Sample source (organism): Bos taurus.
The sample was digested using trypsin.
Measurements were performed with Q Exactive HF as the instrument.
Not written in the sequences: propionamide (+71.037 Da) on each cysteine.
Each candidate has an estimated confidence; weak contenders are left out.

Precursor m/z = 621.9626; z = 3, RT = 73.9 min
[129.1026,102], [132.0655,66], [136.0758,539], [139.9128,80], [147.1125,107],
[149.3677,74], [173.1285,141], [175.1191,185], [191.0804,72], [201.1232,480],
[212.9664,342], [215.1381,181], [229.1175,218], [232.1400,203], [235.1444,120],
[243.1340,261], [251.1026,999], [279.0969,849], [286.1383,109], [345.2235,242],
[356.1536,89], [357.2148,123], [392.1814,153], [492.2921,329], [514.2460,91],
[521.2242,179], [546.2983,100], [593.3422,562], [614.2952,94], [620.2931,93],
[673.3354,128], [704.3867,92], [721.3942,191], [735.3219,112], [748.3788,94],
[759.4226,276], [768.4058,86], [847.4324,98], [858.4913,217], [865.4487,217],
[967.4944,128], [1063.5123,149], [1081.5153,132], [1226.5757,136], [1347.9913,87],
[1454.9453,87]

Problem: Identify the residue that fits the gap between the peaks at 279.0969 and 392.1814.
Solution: A gap of 113.0845 fits leucine or isoleucine (L/I), residue mass 113.0841.

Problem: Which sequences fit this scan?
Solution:
* DYLEVYDTGSQTFLGR 99%

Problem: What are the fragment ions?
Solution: a2 251.10, b2 279.10, y5 593.34, imm(Y) 136.08, internal EV-CO 201.12, y4 492.29, internal LE 243.13, y3 345.22, internal EV 229.12, y8 865.45, y2 232.14, y6 721.39, y1 175.12, internal LE-CO 215.14, b4 521.22, b3 392.18, y10-H2O 1063.51, y11-H2O 1226.58, y10 1081.52, y8-H2O 847.43, b5 620.29

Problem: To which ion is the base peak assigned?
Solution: The peak at m/z 251.1026 is the ion a2, which here means the first 2 residues (DY), charge 1+, minus CO.

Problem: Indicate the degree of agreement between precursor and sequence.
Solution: Since the calculated m/z is 621.9635, the error works out to -1.4 ppm.

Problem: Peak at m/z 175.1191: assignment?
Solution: The peak at m/z 175.1191 belongs to y1, i.e. the last residue (R), charge 1+.

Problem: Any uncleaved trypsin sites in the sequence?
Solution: Missed cleavages: none.